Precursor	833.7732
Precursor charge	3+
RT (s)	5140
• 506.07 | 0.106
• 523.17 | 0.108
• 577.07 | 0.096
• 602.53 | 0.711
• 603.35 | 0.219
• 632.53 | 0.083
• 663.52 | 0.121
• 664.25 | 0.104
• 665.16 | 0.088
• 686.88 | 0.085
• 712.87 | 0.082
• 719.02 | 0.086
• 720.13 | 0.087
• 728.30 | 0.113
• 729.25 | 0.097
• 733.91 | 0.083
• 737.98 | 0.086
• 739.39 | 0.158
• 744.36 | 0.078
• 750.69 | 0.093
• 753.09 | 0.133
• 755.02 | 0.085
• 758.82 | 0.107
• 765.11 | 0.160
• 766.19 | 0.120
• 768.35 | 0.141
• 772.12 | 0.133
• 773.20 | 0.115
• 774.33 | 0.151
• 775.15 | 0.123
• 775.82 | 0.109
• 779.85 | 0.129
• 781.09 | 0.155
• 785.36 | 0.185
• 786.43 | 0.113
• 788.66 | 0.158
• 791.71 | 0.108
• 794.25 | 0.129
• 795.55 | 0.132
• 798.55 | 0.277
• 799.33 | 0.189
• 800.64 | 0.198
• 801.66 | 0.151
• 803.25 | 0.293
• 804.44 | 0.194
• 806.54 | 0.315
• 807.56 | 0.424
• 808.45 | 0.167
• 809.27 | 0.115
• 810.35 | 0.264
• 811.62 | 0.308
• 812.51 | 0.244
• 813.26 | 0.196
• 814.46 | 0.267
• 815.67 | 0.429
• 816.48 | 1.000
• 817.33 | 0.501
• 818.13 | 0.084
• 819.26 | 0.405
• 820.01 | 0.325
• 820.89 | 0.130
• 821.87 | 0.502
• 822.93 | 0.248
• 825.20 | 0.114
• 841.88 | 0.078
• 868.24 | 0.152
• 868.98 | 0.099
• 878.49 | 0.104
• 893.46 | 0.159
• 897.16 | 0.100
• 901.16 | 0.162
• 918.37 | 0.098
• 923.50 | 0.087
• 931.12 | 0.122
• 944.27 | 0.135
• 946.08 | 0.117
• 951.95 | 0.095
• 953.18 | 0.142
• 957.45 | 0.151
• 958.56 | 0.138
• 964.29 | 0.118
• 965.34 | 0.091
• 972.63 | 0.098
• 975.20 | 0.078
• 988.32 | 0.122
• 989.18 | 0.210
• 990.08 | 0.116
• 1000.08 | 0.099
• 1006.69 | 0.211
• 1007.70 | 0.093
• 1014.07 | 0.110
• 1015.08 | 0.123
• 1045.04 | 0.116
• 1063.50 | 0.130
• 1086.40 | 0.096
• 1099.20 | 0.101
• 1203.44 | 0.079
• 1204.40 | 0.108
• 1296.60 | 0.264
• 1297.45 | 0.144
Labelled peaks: y6 at 664.25; y8 at 878.49; y11 at 1203.44; y11^2 at 602.53; y14^2 at 772.12; b10 at 957.45; b13 at 1296.60; b16^2 at 811.62; b17^2 at 868.24; b13 iso1 at 1297.45
Proposed peptide: VISLGIGDTTEPIPEVITSAMAER
Confidence in the match: good, 90%
Chemical formula: C108H183N27O38S
Monoisotopic mass: 2498.2938 Da
Precursor error: +1.6 ppm
Explained intensity: 13%
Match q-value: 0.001
Measured neutral mass: 2498.298 Da

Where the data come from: Digested with trypsin. MS2 fragmentation method: CID. MS2 resolution: low (0.5 m/z tolerance).